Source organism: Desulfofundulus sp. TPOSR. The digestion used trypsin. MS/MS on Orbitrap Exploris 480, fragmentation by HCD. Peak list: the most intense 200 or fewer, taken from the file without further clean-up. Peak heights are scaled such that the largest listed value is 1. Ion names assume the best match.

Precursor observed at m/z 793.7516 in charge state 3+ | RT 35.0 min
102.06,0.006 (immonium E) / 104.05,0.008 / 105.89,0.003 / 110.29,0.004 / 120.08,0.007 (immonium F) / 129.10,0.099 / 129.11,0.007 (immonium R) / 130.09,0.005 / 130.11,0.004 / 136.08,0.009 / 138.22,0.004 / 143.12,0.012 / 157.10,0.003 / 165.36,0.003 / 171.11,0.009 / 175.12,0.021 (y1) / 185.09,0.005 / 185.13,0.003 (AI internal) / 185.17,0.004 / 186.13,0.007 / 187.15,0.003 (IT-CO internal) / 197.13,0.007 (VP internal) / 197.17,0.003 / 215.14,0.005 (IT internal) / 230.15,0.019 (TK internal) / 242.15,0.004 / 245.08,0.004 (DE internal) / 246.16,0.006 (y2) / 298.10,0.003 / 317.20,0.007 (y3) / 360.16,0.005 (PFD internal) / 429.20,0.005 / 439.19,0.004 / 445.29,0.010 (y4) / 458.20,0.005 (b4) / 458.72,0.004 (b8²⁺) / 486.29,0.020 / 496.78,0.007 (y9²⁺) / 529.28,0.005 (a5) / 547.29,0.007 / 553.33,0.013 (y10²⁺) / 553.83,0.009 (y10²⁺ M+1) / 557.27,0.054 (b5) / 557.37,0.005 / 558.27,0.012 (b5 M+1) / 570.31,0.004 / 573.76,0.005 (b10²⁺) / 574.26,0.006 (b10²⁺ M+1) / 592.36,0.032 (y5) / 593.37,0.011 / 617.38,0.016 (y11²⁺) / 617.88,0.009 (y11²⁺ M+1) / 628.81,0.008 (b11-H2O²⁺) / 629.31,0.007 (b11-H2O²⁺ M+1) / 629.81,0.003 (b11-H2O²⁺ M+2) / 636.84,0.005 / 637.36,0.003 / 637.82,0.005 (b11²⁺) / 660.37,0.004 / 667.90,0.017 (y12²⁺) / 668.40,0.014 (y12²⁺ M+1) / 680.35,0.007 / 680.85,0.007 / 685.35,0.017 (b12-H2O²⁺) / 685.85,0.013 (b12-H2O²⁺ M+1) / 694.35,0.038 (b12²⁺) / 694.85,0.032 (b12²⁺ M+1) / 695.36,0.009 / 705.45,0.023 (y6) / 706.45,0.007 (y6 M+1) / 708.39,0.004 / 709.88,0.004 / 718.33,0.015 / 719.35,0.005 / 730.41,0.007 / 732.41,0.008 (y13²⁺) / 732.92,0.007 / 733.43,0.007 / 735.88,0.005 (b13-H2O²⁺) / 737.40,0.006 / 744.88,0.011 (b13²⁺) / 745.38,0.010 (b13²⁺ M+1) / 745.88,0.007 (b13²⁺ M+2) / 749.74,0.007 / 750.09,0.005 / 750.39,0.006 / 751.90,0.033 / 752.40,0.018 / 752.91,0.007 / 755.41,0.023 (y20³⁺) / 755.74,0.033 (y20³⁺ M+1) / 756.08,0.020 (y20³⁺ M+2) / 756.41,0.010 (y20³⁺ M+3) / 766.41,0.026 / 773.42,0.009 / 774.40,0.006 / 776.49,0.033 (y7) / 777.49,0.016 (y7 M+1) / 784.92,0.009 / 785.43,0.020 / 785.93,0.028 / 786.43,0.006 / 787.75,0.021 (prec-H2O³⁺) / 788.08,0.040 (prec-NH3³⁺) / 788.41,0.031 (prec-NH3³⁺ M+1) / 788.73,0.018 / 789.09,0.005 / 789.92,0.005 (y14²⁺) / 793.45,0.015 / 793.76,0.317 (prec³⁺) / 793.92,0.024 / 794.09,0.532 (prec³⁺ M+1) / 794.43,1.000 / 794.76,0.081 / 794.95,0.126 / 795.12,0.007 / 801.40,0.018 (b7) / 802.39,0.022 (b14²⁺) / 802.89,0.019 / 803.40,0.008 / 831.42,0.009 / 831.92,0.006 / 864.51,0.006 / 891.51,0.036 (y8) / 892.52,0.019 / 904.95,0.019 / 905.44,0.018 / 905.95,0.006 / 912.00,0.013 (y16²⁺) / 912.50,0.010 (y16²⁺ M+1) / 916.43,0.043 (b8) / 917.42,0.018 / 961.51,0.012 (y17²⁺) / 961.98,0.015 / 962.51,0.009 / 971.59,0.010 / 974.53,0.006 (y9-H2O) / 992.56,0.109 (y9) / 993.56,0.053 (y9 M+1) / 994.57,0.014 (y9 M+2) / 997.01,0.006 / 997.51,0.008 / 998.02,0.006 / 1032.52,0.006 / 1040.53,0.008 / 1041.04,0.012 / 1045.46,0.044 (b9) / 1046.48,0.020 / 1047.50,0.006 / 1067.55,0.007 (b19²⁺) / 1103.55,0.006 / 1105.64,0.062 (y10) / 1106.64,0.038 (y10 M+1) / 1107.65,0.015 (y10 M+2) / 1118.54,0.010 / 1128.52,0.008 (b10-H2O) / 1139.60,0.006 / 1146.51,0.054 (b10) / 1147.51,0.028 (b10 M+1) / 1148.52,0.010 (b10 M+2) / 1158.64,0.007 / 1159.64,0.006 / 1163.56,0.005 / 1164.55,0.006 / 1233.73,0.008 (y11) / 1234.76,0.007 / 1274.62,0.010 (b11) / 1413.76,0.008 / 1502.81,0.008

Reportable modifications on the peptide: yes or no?
No, there is none to report.

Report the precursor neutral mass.
It comes to 2378.233 Da, via (m/z − 1.00728) × 3.

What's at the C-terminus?
The residue is arginine (R).

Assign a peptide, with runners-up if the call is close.
DGREVPFDETKITDAIFKAAR
How sure: 99%